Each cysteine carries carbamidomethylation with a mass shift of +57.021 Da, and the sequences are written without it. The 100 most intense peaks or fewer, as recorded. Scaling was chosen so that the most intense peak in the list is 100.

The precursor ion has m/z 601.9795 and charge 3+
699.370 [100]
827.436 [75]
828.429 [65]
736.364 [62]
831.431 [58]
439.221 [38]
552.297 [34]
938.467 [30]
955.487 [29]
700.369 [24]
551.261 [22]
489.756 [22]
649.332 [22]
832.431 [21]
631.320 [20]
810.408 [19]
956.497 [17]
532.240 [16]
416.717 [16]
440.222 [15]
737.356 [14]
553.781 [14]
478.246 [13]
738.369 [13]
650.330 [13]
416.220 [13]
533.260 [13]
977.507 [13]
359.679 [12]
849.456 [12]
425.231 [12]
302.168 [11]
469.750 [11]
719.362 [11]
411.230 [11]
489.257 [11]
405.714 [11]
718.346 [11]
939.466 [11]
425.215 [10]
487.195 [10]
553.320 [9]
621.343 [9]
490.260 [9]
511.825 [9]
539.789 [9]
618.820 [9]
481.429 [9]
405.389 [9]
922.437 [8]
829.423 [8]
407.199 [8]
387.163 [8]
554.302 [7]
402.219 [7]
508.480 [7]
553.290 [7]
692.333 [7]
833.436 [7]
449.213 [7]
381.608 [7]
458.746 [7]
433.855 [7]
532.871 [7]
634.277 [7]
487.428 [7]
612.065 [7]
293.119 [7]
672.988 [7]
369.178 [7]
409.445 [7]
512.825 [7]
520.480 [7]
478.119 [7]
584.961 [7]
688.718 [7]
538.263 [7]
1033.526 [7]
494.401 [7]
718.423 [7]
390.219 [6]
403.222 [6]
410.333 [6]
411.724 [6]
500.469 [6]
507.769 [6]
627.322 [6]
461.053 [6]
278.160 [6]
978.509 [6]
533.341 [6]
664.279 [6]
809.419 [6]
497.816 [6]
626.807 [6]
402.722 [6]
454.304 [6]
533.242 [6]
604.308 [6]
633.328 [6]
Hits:
1) DPVHTVSLQQFIYEK - secure, 99%
Modified residues: none
Calculated monoisotopic mass: 1802.9203 Da
Precursor mass error: -2.0 ppm
Bonds covered: 8 of 14
Source protein: Importin-11 (IPO11, Q9UI26)
Location: 926-940
Species: Homo sapiens
Annotation: 439.221 = y(3) | 552.297 = y(4) | 699.370 = y(5) | 827.436 = y(6) | 955.487 = y(7) | 478.246 = y(7) 2+ | 449.213 = b(4) | 649.332 = b(6) | 736.364 = b(7) | 849.456 = b(8) | 425.231 = b(8) 2+ | 977.507 = b(9) | 489.257 = b(9) 2+ | 553.290 = b(10) 2+ | 809.419 = y(6)-H2O | 810.408 = y(6)-NH3 | 405.714 = y(6)-NH3 2+ | 938.467 = y(7)-NH3 | 738.369 = y(12)-NH3 2+ | 631.320 = b(6)-H2O | 718.346 = b(7)-H2O | 359.679 = b(7)-H2O 2+ | 831.431 = b(8)-H2O | 416.220 = b(8)-H2O 2+ | 425.215 = internal HTVS | 440.222 = y(3) isotope | 650.330 = b(6) isotope | 700.369 = y(5) isotope | 832.431 = b(8)-H2O isotope | 833.436 = b(8)-H2O 2nd isotope | 939.466 = y(7)-NH3 isotope | 956.497 = y(7) isotope | 978.509 = b(9) isotope

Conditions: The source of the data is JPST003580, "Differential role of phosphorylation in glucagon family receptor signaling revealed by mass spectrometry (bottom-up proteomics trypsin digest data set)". The specimen is from Homo sapiens. The study asks which C-terminal tail residues of glucagon-family class B1 GPCRs (GCGR, GIPR, GLP-1R) become phosphorylated after agonist stimulation. In this bottom-up dataset, HEK293-derived cells transiently expressing FLAG-tagged GCGR or GIPR were stimulated for 10 min with 1 µM native peptide agonist or DMSO vehicle. In a further GCGR experiment, cells were treated with a biotinylated agonist or antagonist and the receptor was enriched on streptavidin. Receptors were immunoprecipitated or enriched and digested with trypsin for phosphopeptide quantification. Conditions of this sample: strain: FreeStyle 293-F; material: cells; treatment: GIP (1-42); dose: 1 µM; time: 10 min. Protease used: trypsin.